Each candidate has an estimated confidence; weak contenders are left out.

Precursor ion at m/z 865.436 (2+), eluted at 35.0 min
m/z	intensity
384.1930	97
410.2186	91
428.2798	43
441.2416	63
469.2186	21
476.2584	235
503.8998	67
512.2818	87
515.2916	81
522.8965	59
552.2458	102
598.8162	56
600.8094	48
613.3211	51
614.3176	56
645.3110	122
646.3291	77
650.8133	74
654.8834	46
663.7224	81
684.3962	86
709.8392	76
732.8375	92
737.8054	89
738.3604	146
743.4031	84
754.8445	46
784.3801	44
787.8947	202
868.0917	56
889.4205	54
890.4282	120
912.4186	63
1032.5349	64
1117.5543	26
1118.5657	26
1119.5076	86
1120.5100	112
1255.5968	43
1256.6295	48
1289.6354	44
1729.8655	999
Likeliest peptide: GVVGGAAVTEEFHPGFR
Confidence in the match: 0.90
Formula: C78H116N22O23
Calculated monoisotopic mass: 1728.8584 Da
Share of listed intensity explained: 46%
From protein: Pyridine nucleotide-disulfide oxidoreductase domain-containing protein 2 (CCNA_03221, A0A0H3CEC1)
Location: 39-55
Organism: Caulobacter vibrioides
Peak assignments: b(6) (441.2416); y(4) (476.2584); b(7) (512.2818); y(5) (613.3211); y(11)^2+ (645.3110); y(7) (889.4205); b(12) (1117.5543); b(12) isotope (1118.5657); y(9) (1119.5076); y(9) isotope (1120.5100); y(11) (1289.6354); prec (1729.8655)

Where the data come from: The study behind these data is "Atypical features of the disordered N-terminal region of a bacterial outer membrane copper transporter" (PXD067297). The sample derives from Caulobacter vibrioides NA1000. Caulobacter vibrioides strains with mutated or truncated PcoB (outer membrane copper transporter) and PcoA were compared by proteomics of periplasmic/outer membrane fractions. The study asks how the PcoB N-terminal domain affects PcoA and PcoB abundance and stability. Recorded for this sample: strain: NA1000; medium: PYE. Digestion protease: trypsin. Instrument: timsTOF Pro.